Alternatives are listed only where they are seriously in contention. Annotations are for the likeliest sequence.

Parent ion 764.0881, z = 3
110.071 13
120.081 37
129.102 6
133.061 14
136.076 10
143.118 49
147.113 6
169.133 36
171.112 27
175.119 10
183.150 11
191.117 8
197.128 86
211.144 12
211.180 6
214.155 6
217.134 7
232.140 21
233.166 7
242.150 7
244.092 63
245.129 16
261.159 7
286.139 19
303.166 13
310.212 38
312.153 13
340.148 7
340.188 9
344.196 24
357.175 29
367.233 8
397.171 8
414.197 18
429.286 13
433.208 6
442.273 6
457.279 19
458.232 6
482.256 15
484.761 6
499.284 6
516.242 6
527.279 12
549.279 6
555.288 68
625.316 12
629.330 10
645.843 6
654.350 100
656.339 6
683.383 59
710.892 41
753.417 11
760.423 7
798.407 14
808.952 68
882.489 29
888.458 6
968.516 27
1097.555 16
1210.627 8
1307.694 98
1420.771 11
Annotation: 120.08 (imm F); 143.12 (a(2)); 169.13 (int(PV-CO)); 171.11 (b(2)); 175.12 (y(1)); 183.15 (int(LP-CO)); 197.13 (int(PV)); 211.14 (int(LP)); 214.16 (int(QL-CO)); 217.13 (int(FP-CO)); 232.14 (y(2)); 233.17 (int(LF-CO)); 242.15 (int(QL)); 244.09 (int(DQ)); 245.13 (int(FP)); 261.16 (int(LF)); 286.14 (b(3)); 310.21 (int(PVL)); 340.19 (int(PLE)); 344.20 (int(FPV)); 357.18 (int(IDQ)); 397.17 (b(4)-NH3); 414.20 (b(4)); 457.28 (int(LFPV)); 458.23 (y(4)); 484.76 (y(9)++); 499.28 (a(5)); 527.28 (b(5)); 549.28 (y(10)++); 555.29 (y(5)); 625.32 (int(PLEGLD)); 645.84 (y(12)-NH3++); 654.35 (y(12)++); 656.34 (b(6)-H2O); 683.38 (y(6)); 710.89 (y(13)++); 760.42 (y(14)++); 798.41 (y(7)); 808.95 (y(15)++); 882.49 (y(16)++); 968.52 (y(9)); 1097.56 (y(10)); 1307.69 (y(12)); 1420.77 (y(13))
Possible sequences: {"GIDQLFPVLPLEGLDKPPEGR": "99%"}
Modified residues: none
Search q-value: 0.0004
Neutral mass: 2289.242 Da
Specificity: one end was not made by the enzyme
Order not fixed by the main ion series: G1-I2, P10-L11, G13-L14, P18-E19

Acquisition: The proteins had been digested by trypsin. Fragment spectra were generated by HCD and measured on Q Exactive.